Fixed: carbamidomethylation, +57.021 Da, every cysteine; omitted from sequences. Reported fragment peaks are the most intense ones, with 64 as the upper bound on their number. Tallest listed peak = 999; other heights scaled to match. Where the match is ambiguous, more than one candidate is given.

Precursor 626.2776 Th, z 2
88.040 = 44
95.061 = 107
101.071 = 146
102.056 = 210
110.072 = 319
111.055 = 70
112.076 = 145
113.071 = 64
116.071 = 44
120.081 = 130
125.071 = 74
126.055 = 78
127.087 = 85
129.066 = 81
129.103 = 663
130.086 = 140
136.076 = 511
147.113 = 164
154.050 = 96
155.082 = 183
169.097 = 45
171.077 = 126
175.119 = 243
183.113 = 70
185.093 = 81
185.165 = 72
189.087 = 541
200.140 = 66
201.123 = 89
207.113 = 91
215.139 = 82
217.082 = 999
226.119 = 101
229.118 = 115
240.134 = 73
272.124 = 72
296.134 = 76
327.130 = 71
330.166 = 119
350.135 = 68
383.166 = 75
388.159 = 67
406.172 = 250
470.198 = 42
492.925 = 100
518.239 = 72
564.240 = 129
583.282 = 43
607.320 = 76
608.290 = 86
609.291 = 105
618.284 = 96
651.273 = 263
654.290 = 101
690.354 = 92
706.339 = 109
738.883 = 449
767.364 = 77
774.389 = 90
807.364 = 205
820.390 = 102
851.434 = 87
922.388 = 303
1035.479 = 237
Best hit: SELDK(fo)SSAHSY (confidence 0.90)
Modified residues: formylation on K5 | Chemical formula: C52H78N14O22 | Calculated mass: 1250.5415 Da | Matched intensity: 48% | Cleavages seen: 6 of 10 | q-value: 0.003 | Observed mass: 1250.541 Da
Matched peaks:
- imm(D), 88.040
- imm(E), 102.056
- imm(H), 110.072
- imm(Y), 136.076
- a2, 189.087
- internal LD-CO, 201.123
- b2, 217.082
- internal LD, 229.118
- internal DK(fo), 272.124
- internal SAH, 296.134
- b3, 330.166
- internal SSAH, 383.166
- y3-H2O, 388.159
- y3, 406.172
- y9 2+, 518.239
- y5, 564.240
- y6, 651.273
- y7, 807.364
- y8, 922.388
- y9, 1035.479

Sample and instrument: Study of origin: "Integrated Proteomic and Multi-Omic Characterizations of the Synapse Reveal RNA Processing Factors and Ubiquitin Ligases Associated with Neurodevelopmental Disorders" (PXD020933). Organisms in this study: Homo sapiens and Mus musculus. The study maps the composition of the excitatory synapse by proteomics of postsynaptic density (PSD) preparations from human iPSC-derived induced neurons and third-trimester fetal human cortex. It also maps the interactors of the neurodevelopmental disorder proteins CUL3 and DDX3X by immunoprecipitation from adult mouse cortex, with IgG as control. Recorded for this sample: strain: hiPSC-derived induced neurons; material: induced neurons; time: 3 weeks; extract: postsynaptic density fraction. The digestion used trypsin. Mass spectrometer: Q Exactive. Fragmentation method: HCD.